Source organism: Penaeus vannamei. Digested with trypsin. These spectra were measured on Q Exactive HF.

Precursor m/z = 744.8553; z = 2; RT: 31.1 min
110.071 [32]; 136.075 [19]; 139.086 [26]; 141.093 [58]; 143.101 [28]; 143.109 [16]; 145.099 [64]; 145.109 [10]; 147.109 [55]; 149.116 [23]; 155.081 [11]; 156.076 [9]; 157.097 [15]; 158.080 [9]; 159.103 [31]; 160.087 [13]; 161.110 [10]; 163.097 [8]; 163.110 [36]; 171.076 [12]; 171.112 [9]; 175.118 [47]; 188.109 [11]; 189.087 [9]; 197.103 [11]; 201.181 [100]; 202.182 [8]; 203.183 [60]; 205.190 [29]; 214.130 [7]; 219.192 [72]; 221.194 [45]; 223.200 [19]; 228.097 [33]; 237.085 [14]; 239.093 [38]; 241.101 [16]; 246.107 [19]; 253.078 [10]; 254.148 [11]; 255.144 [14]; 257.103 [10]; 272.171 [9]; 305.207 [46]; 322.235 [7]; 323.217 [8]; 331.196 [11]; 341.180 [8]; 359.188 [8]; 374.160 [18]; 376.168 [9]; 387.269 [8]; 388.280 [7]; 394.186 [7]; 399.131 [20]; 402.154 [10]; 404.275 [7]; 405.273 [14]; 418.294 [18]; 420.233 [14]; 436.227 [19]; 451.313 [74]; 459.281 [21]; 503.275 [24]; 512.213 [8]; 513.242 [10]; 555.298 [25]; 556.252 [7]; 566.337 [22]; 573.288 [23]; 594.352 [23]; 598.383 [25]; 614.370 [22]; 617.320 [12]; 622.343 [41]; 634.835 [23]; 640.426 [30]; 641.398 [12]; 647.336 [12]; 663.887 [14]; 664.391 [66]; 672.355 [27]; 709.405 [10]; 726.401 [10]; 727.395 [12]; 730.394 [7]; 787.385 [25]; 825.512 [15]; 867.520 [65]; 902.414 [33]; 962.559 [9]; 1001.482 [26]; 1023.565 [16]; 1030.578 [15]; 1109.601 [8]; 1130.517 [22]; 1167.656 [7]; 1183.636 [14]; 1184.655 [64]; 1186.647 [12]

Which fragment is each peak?
y1 175.118, b3-H2O 228.097, y8 902.414, immonium H 110.071, y6 672.355, y9 1001.482, y7 787.385, y5 573.288, y10 1130.517, b3 246.107, y4 436.227, b2-H2O 171.076, a4 331.196, b2 189.087, b4-H2O 341.180, b4 359.188, y5-NH3 556.252

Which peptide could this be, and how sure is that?
TSGLEVDDVHGGFR - secure

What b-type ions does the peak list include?
b2, b3 and b4.

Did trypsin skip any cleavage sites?
No site was missed.

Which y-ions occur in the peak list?
y1, y4, y5, y6, y7, y8, y9 and y10.